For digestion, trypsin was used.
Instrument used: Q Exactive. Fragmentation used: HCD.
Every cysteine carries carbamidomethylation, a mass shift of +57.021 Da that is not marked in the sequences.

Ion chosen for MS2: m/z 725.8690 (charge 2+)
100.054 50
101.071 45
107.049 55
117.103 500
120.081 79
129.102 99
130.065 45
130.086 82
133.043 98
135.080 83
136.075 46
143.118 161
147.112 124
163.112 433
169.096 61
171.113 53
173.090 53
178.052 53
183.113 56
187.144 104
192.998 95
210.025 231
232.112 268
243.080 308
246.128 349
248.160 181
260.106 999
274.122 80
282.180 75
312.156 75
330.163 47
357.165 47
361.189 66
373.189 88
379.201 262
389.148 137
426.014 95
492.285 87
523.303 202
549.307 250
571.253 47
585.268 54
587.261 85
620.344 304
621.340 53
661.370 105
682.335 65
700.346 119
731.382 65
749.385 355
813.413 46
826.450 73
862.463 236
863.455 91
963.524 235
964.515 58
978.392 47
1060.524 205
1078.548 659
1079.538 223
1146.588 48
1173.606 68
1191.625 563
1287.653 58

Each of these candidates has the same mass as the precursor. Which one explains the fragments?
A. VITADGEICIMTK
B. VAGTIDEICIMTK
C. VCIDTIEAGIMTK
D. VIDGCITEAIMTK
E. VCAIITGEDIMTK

It is C, VCIDTIEAGIMTK. Matched ions (b and y): 4 for A, 5 for B, 13 for C, 4 for D and 6 for E.

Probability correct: 0.99
Ions assigned:
mz,ion
129.102,y1-H2O
130.086,y1-NH3
133.043,immonium C(cam)
143.118,GI-CO internal
147.112,y1
171.113,GI internal
232.112,a2
246.128,CI-CO internal
248.160,y2
260.106,b2
274.122,CI internal
312.156,IDT-H2O internal
330.163,IDT internal
361.189,y3-H2O
373.189,b3
379.201,y3
389.148,CID internal
492.285,y4
549.307,y5
571.253,b5-H2O
620.344,y6
731.382,y7-H2O
749.385,y7
862.463,y8
963.524,y9
1060.524,y10-H2O
1078.548,y10
1173.606,y11-H2O
1191.625,y11